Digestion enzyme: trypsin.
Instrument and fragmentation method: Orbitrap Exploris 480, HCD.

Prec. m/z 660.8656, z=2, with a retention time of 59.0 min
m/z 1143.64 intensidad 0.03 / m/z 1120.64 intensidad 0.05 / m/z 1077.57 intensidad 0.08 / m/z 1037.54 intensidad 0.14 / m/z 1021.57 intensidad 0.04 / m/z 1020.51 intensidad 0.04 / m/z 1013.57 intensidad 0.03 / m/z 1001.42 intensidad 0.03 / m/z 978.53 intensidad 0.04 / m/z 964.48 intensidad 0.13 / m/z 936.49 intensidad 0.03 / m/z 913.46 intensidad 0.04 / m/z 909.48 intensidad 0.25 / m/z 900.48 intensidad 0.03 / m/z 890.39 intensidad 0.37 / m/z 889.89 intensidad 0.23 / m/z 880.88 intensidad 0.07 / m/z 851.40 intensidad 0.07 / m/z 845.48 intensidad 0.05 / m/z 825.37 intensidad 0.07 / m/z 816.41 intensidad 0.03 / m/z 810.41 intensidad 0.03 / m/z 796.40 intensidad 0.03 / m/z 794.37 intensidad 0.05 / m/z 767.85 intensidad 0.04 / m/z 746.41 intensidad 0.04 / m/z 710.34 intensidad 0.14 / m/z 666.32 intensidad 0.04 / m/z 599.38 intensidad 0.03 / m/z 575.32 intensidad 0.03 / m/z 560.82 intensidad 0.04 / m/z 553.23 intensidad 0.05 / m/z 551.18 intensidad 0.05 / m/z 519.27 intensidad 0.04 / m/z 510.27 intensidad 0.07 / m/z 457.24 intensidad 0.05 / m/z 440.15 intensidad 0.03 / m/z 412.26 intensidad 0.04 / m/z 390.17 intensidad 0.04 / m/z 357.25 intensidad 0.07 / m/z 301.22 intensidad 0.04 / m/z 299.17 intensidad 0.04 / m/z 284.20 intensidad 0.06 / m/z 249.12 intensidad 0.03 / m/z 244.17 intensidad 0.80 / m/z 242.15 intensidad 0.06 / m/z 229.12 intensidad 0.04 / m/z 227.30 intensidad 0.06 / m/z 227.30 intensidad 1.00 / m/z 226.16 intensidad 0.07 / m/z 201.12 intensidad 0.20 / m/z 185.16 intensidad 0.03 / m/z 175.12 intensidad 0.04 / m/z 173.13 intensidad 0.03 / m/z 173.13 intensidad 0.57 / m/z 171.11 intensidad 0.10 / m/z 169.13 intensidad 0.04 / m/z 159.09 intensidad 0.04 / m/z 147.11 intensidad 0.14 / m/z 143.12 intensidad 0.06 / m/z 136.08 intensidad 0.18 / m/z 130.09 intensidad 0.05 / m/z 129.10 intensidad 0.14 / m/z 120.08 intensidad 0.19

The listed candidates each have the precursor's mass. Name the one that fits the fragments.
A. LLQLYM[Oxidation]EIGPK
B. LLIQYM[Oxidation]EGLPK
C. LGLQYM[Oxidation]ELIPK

C: LGLQYM[Oxidation]ELIPK.

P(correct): 0.99
Identified fragments: 129.10 is y1-H2O, 130.09 is y1-NH3, 136.08 is imm. Y, 143.12 is a2, 147.11 is y1, 171.11 is b2, 226.16 is y2-H2O, 244.17 is y2, 284.20 is b3, 299.17 is int GLQ, 357.25 is y3, 390.17 is int M[Oxidation]EL, 412.26 is b4, 440.15 is int YM[Oxidation]E, 510.27 is y8-H2O++, 519.27 is y8++, 553.23 is int YM[Oxidation]EL, 575.32 is b5, 599.38 is y5, 746.41 is y6, 845.48 is y7-CH4SO, 851.40 is b7, 900.48 is b8-CH4SO, 909.48 is y7, 936.49 is a8, 964.48 is b8, 1013.57 is b9-CH4SO, 1020.51 is y8-NH3, 1037.54 is y8, 1077.57 is b9, 1143.64 is y10-CH4SO